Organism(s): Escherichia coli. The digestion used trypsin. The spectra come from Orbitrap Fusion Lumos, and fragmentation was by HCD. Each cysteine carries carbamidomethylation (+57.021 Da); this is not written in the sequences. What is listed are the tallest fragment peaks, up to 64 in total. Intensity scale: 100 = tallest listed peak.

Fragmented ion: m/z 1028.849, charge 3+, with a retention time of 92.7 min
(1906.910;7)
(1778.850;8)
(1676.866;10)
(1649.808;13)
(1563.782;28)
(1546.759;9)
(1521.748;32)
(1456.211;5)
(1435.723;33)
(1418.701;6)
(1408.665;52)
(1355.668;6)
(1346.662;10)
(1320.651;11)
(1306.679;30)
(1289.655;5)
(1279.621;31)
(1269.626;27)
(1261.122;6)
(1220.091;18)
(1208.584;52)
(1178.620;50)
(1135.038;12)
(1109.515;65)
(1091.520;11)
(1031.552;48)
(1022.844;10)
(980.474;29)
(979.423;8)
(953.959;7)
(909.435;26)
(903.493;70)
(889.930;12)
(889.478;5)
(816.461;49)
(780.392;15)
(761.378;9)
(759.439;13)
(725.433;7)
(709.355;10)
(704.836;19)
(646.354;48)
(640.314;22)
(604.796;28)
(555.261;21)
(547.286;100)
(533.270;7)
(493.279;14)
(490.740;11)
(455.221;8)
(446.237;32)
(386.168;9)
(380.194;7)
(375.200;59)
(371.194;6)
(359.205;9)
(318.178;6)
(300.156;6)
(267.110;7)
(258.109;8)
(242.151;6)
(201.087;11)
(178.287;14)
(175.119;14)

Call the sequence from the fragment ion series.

The precursor at m/z 1028.849 with charge 3+ has a neutral mass of 3083.525 Da.

y ions read from the C-terminal end; the starting point is water plus a proton (19.018):
y1 175.119: +156.101 = R
y2 318.178: +143.059 = E(+14.02)
y3 375.200: +57.022 = G
y4 446.237: +71.037 = A
y5 547.286: +101.049 = T
y6 646.354: +99.068 = V
y7 759.439: +113.085 = L/I
y8 816.461: +57.022 = G
y9 903.493: +87.032 = S
y10 1031.552: +128.059 = Q
y11 1178.620: +147.068 = F
y12 1306.679: +128.059 = Q
y13 1435.723: +129.044 = E
y14 1563.782: +128.059 = Q
y15 1676.866: +113.084 = L/I
The gap from the last y ion to the whole peptide (MH+) is 1407.67, which corresponds to an unread stretch

Here is the b series, read from the N-terminus and starting from a proton (1.007):
b2 267.110: +266.103 = a gap that fits E + H (order open)
b3 380.194: +113.084 = L/I
b4 493.279: +113.085 = L/I
b6 709.355: +216.076 = a gap that fits D + T, or E + S (order open)
b7 780.392: +71.037 = A
b8 909.435: +129.043 = E
b9 980.474: +71.039 = A
b10 1109.515: +129.041 = E
b11 1208.584: +99.069 = V
b12 1279.621: +71.037 = A
b13 1408.665: +129.044 = E
b14 1521.748: +113.083 = L/I
b15 1649.808: +128.060 = Q
b16 1778.850: +129.042 = E
b17 1906.910: +128.060 = Q

Partial sequence: (266.103 Da)LL(216.076 Da)AEAEVAELQEQFQSGLVTAGE[Methyl]R. I and L are not distinguished.

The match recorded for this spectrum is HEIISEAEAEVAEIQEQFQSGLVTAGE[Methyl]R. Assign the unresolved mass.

266.103 = HE (calculated 266.102)
216.076 = SE (calculated 216.075)
Peptide mass: 3083.505 Da (calculated).

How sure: 0.90
Fragment matches: 547.286 (y5); 903.493 (y9); 1109.515 (b10); 375.200 (y3); 1208.584 (b11); 1408.665 (b13); 1178.620 (y11); 816.461 (y8); 1031.552 (y10); 646.354 (y6); 1435.723 (y13); 1521.748 (b14); 446.237 (y4); 1279.621 (b12); 1306.679 (y12); 980.474 (b9); 1563.782 (y14); 604.796 (b11^2+); 1269.626 (b23^2+); 909.435 (b8); 640.314 (b12^2+); 555.261 (b10^2+); 704.836 (b13^2+); 1220.091 (b22^2+); 780.392 (b7); 175.119 (y1); 493.279 (b4); 759.439 (y7); 1649.808 (b15); 889.930 (b16^2+); 1135.038 (b20^2+); 201.087 (int(EA)); 1091.520 (b19^2+); 490.740 (b9^2+); 1022.844 (precursor-H2O^3+); 709.355 (b6); 1346.662 (b25-H2O^2+); 1676.866 (y15); 1546.759 (y14-NH3); 761.378 (b14^2+); 386.168 (int(QEQ)); 1778.850 (b16); 258.109 (int(QE)); 455.221 (b8^2+); 953.959 (b17^2+); 1906.910 (b17); 380.194 (b3); 267.110 (b2); 300.156 (int(AEV)); 371.194 (int(EIQ)); 318.178 (y2); 1355.668 (b25^2+); 1418.701 (y13-NH3); 242.151 (int(IQ)); 1261.122 (b23-NH3^2+); 1289.655 (y12-NH3)